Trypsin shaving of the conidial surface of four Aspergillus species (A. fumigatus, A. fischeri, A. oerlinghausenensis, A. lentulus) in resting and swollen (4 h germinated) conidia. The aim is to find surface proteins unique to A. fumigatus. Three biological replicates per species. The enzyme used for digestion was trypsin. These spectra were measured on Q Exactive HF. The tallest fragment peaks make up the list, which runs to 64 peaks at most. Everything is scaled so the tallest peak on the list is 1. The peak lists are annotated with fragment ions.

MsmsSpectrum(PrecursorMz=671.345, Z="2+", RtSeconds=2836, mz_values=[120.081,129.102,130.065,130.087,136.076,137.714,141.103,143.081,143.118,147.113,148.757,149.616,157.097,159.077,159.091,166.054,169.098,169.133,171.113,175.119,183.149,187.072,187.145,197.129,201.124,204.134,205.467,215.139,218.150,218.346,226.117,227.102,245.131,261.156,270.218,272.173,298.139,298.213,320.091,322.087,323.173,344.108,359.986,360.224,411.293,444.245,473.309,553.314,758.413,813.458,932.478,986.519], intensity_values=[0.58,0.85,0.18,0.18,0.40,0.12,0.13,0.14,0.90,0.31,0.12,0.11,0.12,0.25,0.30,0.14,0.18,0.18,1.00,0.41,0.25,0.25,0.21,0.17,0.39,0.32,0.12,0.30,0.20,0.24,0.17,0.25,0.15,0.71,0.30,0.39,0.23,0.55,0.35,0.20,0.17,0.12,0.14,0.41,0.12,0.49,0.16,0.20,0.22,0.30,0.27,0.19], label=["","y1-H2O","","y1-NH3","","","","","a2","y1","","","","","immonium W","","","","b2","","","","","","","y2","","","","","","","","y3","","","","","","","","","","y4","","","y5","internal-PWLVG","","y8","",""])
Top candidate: VAADGDGPWLVGGK
Assignment confidence: very strong, 99%
Mods: none; Calculated mass: 1340.6725 Da; Intensity explained: 37%; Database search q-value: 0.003; Source protein: Glutathione S-transferase-like protein tpcF (tpcF, Q4WQZ2); Position in protein: 155-168; Neutral mass: 1340.675 Da; Residues whose order the peaks leave open: V1-A2, A3-D6, G7-W9